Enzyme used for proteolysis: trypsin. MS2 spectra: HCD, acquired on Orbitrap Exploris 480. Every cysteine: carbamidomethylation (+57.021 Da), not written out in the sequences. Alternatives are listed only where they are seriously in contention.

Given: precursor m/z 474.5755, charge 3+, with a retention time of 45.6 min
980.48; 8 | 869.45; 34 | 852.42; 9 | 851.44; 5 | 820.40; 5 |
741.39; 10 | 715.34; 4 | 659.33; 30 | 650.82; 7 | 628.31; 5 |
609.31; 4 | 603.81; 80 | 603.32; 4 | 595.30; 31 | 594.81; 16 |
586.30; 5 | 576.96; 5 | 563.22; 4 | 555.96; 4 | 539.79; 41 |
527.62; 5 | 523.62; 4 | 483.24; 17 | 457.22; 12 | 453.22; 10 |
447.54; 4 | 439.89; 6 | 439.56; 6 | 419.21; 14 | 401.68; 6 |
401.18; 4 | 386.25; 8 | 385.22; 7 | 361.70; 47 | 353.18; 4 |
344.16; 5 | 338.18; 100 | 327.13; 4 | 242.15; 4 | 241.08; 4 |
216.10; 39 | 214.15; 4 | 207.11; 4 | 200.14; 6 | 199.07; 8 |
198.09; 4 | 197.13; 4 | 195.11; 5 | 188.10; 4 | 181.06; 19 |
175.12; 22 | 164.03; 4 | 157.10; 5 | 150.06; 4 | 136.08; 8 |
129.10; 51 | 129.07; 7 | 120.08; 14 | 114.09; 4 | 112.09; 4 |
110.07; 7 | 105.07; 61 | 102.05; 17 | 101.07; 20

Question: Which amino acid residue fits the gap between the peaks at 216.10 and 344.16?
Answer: The gap amounts to 128.06; the matching residue is glutamine (Q) at residue mass 128.06.

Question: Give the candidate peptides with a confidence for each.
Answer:
1) SQQLQN(+0.98)LRDYR 0.99

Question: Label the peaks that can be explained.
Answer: 175.12 is y1+, 338.18 is y2+, 609.31 is y4+, 361.70 is y5++, 419.21 is y6++, 483.24 is y7++, 539.79 is y8++, 603.81 is y9++, 216.10 is b2+, 344.16 is b3+, 820.40 is y6-NH3+, 594.81 is y9-H2O++, 595.30 is y9-NH3++, 659.33 is y10-NH3++, 198.09 is b2-H2O+, 199.07 is b2-NH3+, 327.13 is b3-NH3+, 188.10 is a2+, 214.15 is internal-QL-CO, 242.15 is internal-QL, 385.22 is internal-N(+0.98)LR, 101.07 is Q immonium, 112.09 is R-NH3 immonium, 136.08 is Y immonium

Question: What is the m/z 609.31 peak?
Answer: The signal at m/z 609.31 is annotated y4+: the last 4 residues (RDYR), charge 1+.

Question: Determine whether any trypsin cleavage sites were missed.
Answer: Yes; the enzyme missed 1, after R8.

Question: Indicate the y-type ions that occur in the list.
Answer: y1, y2, y4, y5, y6, y7, y8 and y9.

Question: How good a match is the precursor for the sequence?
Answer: The computed m/z is 474.5759; the error is therefore -0.9 ppm.